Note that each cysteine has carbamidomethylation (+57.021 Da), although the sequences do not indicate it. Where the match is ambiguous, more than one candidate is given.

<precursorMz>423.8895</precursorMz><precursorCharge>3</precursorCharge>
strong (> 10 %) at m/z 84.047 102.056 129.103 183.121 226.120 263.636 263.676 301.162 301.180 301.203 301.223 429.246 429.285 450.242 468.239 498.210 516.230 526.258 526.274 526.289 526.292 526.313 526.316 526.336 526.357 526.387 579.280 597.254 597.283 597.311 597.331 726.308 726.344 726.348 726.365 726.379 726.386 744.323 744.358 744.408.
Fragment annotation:
- 301.180: y3
- 429.246: y5
- 526.292: y6
- 744.358: b6
- 129.103: y1-H2O
- 468.239: b4-H2O
- 597.283: b5-H2O
- 726.344: b6-H2O
- 102.056: a1
- 226.120: internal PGA
- 516.230: internal KEEE
- 84.047: immonium E-H2O
Assignment: EVKEEEPGAPGK (confidence 90%)
Molecular formula: C54H88N14O21
Calculated monoisotopic mass: 1268.6248 Da
Mass error: +17.2 ppm
Share of listed intensity explained: 34%
Bonds covered: 3 of 11
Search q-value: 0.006

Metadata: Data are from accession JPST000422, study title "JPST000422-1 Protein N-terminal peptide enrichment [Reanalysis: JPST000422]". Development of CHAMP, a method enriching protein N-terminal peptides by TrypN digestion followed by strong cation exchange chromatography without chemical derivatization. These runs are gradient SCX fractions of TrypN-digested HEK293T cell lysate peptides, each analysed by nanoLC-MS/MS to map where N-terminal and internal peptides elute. Conditions of this sample: run type: fraction series; organism: Homo sapiens; strain: HEK293T; material: cells; extract: TrypN digest, SCX salt gradient fractionation; fraction: SCX fraction 31. Protease used: trypsin. Measurements were performed with Orbitrap Fusion Lumos as the instrument.